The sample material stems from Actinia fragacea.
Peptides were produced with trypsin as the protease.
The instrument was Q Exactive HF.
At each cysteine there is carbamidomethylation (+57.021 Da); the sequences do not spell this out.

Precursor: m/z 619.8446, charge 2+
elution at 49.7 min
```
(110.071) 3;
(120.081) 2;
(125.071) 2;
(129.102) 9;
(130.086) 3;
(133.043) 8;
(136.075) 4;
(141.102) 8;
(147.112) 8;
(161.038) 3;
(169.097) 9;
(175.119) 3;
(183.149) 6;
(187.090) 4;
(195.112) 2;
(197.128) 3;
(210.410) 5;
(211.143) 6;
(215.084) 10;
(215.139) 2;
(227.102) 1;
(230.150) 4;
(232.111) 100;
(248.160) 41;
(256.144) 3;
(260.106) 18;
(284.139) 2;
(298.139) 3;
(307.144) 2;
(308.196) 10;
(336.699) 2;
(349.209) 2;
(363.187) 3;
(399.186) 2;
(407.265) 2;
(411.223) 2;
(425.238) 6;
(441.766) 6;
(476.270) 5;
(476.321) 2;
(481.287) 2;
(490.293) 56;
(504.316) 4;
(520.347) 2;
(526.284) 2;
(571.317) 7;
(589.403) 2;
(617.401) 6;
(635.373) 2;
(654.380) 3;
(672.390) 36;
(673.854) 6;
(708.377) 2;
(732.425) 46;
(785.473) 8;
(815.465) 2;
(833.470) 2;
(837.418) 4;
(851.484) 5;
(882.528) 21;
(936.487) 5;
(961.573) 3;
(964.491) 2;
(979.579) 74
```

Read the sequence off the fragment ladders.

The precursor at m/z 619.8446 with charge 2+ has a neutral mass of 1237.675 Da.

In the y series, reading runs from the C-terminus and begins at water plus a proton (19.018):
y1 147.112: +128.094 = K
y2 248.160: +101.048 = T
y3 363.187: +115.027 = D
y4 476.270: +113.083 = L/I
y6 672.390: +196.120 = possibly P + V
y7 785.473: +113.083 = L/I
y8 882.528: +97.055 = P
y9 979.579: +97.051 = P
From the last y ion up to MH+: 259.10 = possibly C(+57.02) + V, or M + Q

These steps get as far as (259.10 Da)PPL(196.120 Da)LDTK, leaving the gaps open. L is written for L/I.

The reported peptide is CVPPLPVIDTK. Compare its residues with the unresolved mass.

- C[Carbamidomethyl]V: calculated 259.099, observed 259.10
- PV: calculated 196.121, observed 196.120
The whole peptide comes to 1237.674 Da, against 1237.675 measured.

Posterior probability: 0.99
Annotation:
| m/z | ion |
|---|---|
| 129.102 | y1-H2O |
| 130.086 | y1-NH3 |
| 133.043 | a1 |
| 147.112 | y1 |
| 183.149 | int. PL-CO |
| 195.112 | int. PP |
| 197.128 | int. VP |
| 211.143 | int. PL |
| 230.150 | y2-H2O |
| 232.111 | a2 |
| 248.160 | y2 |
| 260.106 | b2 |
| 308.196 | int. PPL |
| 336.699 | y6^2 |
| 363.187 | y3 |
| 407.265 | int. VPPL |
| 425.238 | int. PVID |
| 441.766 | y8^2 |
| 476.270 | y4 |
| 481.287 | y9-H2O^2 |
| 490.293 | y9^2 |
| 504.316 | int. PPLPV |
| 520.347 | int. PLPVI |
| 526.284 | int. PVIDT |
| 617.401 | int. PPLPVI |
| 635.373 | int. PLPVID |
| 654.380 | y6-H2O |
| 672.390 | y6 |
| 785.473 | y7 |
| 882.528 | y8 |
| 961.573 | y9-H2O |
| 979.579 | y9 |
Apparently also in the isolation window: AGPWTPEAIVEHPEAVR/3 at m/z 620.32, with y1 175.119, y5 571.317, y6 708.377, y7 837.418, y8 936.487